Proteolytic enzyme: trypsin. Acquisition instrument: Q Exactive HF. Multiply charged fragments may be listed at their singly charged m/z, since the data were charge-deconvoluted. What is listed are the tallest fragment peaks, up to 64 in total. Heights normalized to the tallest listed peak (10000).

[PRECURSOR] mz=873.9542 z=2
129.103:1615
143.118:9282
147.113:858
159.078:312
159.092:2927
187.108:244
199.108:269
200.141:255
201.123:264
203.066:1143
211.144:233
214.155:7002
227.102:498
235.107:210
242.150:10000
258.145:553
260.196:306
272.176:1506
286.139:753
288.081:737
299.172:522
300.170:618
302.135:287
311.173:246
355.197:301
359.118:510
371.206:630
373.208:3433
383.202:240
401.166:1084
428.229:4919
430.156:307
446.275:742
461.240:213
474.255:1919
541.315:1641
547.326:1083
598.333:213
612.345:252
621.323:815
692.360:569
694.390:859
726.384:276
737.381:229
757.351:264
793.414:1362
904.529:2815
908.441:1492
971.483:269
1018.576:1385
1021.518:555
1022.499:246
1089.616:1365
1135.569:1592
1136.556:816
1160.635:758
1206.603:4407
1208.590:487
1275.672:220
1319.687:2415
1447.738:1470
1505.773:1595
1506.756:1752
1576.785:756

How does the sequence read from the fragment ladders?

Precursor (2+) at m/z 873.9542: neutral mass 1745.894 Da.

Reading the y ions from the C-terminus, with water plus a proton (19.018) as the start:
y1 147.113: +128.095 = K
y3 373.208: +226.095 = a mass that would fit E + P
y4 474.255: +101.047 = T
y5 621.323: +147.068 = F
y6 692.360: +71.037 = A
y7 793.414: +101.054 = T
y8 908.441: +115.027 = D
y9 1021.518: +113.077 = L/I
y10 1135.569: +114.051 = N
y11 1206.603: +71.034 = A
y12 1319.687: +113.084 = L/I
y13 1505.773: +186.086 = W
From the last y ion to the whole peptide (MH+): 241.13 = a mass that would fit L/I + Q

b ions read from the N-terminal end; the starting point is a proton (1.007):
b2 242.150: +241.143 = a mass that would fit L/I + Q
b3 428.229: +186.079 = W
b4 541.315: +113.086 = L/I
b5 612.345: +71.030 = A
b6 726.384: +114.039 = N

From these steps alone: (241.143 Da)WLANLDTAFT(226.095 Da)K. Leu and Ile weigh the same, so both are written L.

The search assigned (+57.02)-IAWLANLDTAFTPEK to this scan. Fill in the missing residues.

241.143 Da is (+57.02)-IA, whose residues add up to 241.143.
226.095 Da is PE, whose residues add up to 226.095.
Calculated mass 1745.899 Da; observed 1745.894 Da.

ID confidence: 90%
What each peak is: y1 +K (147.113) | y3 +PE (373.208) | y4 +T (474.255) | y5 +F (621.323) | y6 +A (692.360) | y7 +T (793.414) | y8 +D (908.441) | y9 +L (1021.518) | y10 +N (1135.569) | y11 +A (1206.603) | y12 +L (1319.687) | y13 +W (1505.773) | y14 +A (1576.785) | b2 +(+57.02)-IA (242.150) | b3 +W (428.229) | b4 +L (541.315) | b5 +A (612.345) | b6 +N (726.384) | y1-H2O (129.103) | y2-H2O (258.145) | y3-H2O (355.197) | a1 (143.118) | a2 (214.155) | internal-TP (199.108) | internal-PE (227.102) | internal-WL-CO (272.176) | internal-LAN (299.172) | internal-WL (300.170) | internal-AWL (371.206) | immonium W (159.092)